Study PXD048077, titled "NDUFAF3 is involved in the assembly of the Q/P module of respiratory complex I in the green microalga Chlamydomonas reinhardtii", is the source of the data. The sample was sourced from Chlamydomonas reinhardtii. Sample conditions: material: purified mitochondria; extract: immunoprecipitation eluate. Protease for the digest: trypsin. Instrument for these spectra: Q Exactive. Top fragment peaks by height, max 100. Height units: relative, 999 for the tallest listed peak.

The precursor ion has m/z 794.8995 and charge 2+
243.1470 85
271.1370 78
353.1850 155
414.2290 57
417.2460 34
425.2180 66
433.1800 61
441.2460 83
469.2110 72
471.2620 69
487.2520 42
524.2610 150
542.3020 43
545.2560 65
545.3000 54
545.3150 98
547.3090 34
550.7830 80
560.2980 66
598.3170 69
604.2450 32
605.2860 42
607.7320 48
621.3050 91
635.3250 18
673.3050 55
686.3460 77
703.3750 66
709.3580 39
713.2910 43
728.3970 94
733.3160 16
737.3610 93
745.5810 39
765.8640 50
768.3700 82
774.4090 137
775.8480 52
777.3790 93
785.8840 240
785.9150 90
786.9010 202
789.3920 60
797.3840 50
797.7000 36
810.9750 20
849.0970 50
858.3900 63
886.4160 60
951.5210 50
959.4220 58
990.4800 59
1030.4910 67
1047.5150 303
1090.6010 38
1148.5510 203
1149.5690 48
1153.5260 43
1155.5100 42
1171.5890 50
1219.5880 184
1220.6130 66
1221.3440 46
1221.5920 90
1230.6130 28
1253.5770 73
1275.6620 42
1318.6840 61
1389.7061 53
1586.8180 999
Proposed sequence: QAAVATGSEASAGALER 99%
Modified residues: none
Calculated monoisotopic mass: 1587.7853 Da
Intensity explained: 39%
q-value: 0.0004
Protein's organism: Chlamydomonas reinhardtii
Fragment matches: a3 (243.1470), b3 (271.1370), b4-NH3 (353.1850), y3 (417.2460), b5 (441.2460), y4-NH3 (471.2620), y11^2 (524.2610), b6 (542.3020), y5 (545.3000), b8 (686.3460), y7 (703.3750), y8 (774.4090), precursor-H2O^2 (785.8840), b9-H2O (797.3840), b10 (886.4160), y10 (990.4800), y11-NH3 (1030.4910), y11 (1047.5150), y12 (1148.5510), b14-NH3 (1155.5100), y13 (1219.5880), y14 (1318.6840), y15 (1389.7061)